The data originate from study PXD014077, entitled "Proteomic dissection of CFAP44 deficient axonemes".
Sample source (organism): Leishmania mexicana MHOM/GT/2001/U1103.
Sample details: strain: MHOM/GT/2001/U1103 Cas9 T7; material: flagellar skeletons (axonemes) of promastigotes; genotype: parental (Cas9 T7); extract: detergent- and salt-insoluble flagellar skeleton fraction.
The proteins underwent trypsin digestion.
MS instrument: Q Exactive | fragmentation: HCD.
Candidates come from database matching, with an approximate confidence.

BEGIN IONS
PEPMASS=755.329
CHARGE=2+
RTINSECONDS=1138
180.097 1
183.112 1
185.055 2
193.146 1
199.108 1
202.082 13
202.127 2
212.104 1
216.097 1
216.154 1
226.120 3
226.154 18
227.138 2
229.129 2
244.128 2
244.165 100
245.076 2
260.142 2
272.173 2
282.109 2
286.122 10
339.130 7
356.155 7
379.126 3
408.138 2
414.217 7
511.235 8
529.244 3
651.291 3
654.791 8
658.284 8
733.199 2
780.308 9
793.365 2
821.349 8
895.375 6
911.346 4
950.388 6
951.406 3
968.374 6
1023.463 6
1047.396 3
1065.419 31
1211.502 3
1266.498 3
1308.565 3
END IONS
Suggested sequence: SNPGMKDEYEDPK, 0.99
Formula: C63H96N16O25S
Share of listed intensity explained: 69%
Protein: Mitotic cyclin (LMXM_29_0080, E9B0D3)
Protein positions: 30-42
Species: Leishmania mexicana
Fragment annotation: 185.055 [b2-NH3] | 202.082 [b2] | 212.104 [internal-NP] | 226.154 [y2-H2O] | 227.138 [y2-NH3] | 244.128 [internal-KD] | 244.165 [y2] | 245.076 [internal-DE] | 260.142 [internal-MK] | 282.109 [b3-NH3] | 286.122 [internal-PGM] | 339.130 [b4-NH3] | 356.155 [b4] | 408.138 [internal-DEY] | 414.217 [internal-PGMK] | 529.244 [internal-PGMKD] | 651.291 [y5] | 654.791 [y11^2] | 658.284 [internal-PGMKDE] | 895.375 [y7] | 1023.463 [y8] | 1211.502 [y10] | 1266.498 [b11] | 1308.565 [y11]